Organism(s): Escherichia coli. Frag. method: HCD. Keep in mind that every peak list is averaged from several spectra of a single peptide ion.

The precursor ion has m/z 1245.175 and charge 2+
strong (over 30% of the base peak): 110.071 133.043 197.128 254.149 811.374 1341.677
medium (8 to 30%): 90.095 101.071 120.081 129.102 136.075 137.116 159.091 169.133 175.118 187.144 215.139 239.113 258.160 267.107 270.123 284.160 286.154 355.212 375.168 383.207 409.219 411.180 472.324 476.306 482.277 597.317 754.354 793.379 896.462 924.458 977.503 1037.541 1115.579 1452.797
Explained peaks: 476.306 -> y4; 1452.797 -> y14; 215.139 -> b2 +TL; 375.168 -> b3 +C(+57.02); 754.354 -> b6 +LHE; 811.374 -> b7 +G; 924.458 -> b8 +I; 1037.541 -> b9 +I; 137.116 -> y1-H2O; 197.128 -> b2-H2O; 187.144 -> a2; 896.462 -> a8; 239.113 -> internal HE-CO; 267.107 -> internal HE; 409.219 -> internal SHAL; 411.180 -> internal C(+57.02)LH; 110.071 -> immonium H; 133.043 -> immonium C(cam)
Interpretation: TLC(+57.02)LHEGIIPALESSHALAHALK(+8.01) (0.90)
Mods: carbamidomethylation on C3 and a heavy SILAC label on K23; Elemental formula: C104[13C]6H181N29[15N]2O32S; Matched intensity: 54%; Cleavages seen: 7 of 22; Protein match: Tryptophan synthase beta chain (trpB, P0A879); Residues: 338-360; Taxon: Escherichia coli; Order taken from the database: T1-L2, L4-E6, P10-A19, H20-K23